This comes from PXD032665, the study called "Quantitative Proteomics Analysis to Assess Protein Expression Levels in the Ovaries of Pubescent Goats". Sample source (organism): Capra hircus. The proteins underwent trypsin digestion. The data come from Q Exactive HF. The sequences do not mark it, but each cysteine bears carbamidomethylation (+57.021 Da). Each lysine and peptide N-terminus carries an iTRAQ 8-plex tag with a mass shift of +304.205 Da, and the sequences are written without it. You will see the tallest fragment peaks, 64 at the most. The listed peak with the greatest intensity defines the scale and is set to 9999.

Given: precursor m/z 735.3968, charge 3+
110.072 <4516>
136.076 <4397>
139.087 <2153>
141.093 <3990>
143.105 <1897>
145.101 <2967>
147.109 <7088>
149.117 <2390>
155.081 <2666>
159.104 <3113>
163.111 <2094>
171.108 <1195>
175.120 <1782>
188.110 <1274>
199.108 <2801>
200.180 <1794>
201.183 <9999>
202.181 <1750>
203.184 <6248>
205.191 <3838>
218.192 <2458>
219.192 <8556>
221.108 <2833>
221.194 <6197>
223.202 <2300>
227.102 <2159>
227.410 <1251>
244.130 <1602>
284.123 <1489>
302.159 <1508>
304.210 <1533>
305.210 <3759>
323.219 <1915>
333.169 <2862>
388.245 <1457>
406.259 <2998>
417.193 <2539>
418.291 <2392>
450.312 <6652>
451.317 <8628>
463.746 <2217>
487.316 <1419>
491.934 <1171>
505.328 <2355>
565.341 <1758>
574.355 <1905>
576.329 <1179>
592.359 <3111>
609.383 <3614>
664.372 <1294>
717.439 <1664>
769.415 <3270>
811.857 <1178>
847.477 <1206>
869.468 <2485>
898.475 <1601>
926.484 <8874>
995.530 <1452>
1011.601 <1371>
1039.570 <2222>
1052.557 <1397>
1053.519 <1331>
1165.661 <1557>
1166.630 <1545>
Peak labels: immonium Y (136.076), int GPE (284.123), cleaved tag (305.210), b_1 (406.259), y_1 (451.317), b_2-18 (487.316), b_2 (505.328), b_3-18 (574.355), b_3 (592.359), y_3 (609.383), y_4 (769.415), b_5 (869.468), b_6 (926.484), b_7 (1039.570)
Match: TVSYNGILGPECGTK
Conf.: very strong, 99%
Modified residues: only the fixed ones | Formula: C82[13C]14H158N24[15N]2O30S | Calculated monoisotopic mass: 2203.1768 Da | Error: -3.7 ppm | Intensity explained: 27% | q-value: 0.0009 | Observed mass: 2203.169 Da